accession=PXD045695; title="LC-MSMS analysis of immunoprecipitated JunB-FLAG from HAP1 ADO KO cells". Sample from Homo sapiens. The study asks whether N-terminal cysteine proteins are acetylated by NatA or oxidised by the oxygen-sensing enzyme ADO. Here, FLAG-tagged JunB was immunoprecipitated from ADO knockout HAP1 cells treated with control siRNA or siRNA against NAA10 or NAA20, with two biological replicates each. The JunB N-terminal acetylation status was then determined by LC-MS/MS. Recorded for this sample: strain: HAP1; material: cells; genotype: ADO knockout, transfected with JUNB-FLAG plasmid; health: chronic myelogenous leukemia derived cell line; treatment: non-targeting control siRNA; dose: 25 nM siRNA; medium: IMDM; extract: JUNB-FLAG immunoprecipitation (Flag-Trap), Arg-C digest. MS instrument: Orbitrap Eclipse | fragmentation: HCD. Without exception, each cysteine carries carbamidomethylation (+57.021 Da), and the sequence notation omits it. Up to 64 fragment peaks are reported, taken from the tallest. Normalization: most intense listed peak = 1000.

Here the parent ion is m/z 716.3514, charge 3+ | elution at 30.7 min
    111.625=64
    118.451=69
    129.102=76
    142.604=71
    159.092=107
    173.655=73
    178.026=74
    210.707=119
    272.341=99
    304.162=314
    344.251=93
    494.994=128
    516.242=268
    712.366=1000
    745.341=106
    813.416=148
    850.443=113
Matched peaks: 159.092 -> immonium W, 304.162 -> y2, 516.242 -> y4, 712.366 -> y6, 813.416 -> y7
Putative peptide: FKEQKSPDSTWTPVPDER
Match probability: 0.60
Precursor neutral mass: 2146.032 Da